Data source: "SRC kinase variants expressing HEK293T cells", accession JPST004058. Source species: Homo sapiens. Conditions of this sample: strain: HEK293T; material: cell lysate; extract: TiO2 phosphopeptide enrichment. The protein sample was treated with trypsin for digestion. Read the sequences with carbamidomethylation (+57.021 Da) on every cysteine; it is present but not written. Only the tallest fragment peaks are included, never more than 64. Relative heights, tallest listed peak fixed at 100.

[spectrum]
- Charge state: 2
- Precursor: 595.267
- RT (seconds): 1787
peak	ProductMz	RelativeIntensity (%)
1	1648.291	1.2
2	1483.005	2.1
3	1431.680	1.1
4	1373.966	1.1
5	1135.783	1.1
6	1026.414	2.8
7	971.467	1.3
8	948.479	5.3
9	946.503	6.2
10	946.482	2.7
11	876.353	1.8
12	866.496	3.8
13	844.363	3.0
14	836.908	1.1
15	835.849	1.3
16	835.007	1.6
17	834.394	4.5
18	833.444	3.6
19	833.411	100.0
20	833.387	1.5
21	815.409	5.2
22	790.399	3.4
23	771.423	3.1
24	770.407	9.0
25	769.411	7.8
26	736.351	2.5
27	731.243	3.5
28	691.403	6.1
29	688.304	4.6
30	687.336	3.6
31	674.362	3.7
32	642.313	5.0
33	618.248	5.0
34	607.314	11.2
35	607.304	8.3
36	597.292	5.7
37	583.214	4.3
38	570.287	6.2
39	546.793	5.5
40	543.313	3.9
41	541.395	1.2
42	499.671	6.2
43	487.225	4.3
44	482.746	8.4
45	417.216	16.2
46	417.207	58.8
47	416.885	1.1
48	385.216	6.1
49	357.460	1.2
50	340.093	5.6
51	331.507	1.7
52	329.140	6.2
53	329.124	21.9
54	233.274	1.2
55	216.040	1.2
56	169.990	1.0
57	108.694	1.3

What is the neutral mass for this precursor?
First m/z − 1.00728, then × 2: 1188.519 Da.

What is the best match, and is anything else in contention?
Y(ph)LPELM(ox)AEK
P(correct): 98%
Competing matches: nothing close

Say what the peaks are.
y5 607.314
y6 736.351
y7 833.411
y7^2+ 417.207
y8 946.482
b4 583.214
y5-CH4SO 543.313
y7-CH4SO 769.411
y7-H2O 815.409
a1 216.040
a2 329.124

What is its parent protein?
KH domain-containing, RNA-binding, signal transduction-associated protein 1 (KHDRBS1, Q07666), residues 103 to 111 (shared; other genes: 2).

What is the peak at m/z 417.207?
m/z 417.207, ion y7^2+, the last 7 residues (PELMAEK), charge 2+.

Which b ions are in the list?
b4.